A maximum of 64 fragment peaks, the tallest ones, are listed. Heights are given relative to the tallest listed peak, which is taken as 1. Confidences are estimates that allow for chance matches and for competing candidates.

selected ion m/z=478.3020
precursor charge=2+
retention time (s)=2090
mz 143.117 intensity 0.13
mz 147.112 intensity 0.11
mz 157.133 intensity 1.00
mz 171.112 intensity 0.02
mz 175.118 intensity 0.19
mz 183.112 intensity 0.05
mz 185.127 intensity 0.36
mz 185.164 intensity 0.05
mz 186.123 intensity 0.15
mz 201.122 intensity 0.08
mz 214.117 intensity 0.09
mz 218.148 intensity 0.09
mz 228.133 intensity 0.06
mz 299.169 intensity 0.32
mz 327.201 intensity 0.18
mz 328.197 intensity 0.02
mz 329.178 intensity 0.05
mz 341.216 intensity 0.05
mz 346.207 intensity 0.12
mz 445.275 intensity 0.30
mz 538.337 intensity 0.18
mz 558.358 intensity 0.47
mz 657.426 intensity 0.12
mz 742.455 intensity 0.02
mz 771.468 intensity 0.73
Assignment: AINVLVQAK
Estimated probability: 99%
Formula: C43H78N12O12
Monoisotopic mass: 954.5862 Da
Intensity explained: 87%
Backbone bonds with an ion: 7 of 8
Stretches of unproven order: A1-I2
Interpreted peaks: [(147.112, "y1"), (157.133, "a2"), (185.127, "b2"), (186.123, "internal NV-CO"), (201.122, "y2-NH3"), (214.117, "internal NV"), (218.148, "y2"), (228.133, "internal IN"), (299.169, "b3"), (327.201, "internal INV"), (328.197, "y3-H2O"), (329.178, "y3-NH3"), (341.216, "internal LVQ"), (346.207, "y3"), (445.275, "y4"), (558.358, "y5"), (657.426, "y6"), (771.468, "y7")]

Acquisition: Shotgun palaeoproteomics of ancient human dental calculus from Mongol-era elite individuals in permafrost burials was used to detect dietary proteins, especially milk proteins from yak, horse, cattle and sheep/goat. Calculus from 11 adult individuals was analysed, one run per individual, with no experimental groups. Sample details: organism: Homo sapiens; material: dental calculus (archaeological); extract: SP3 protein extraction, trypsin digest. The peptides come from proteins digested with trypsin.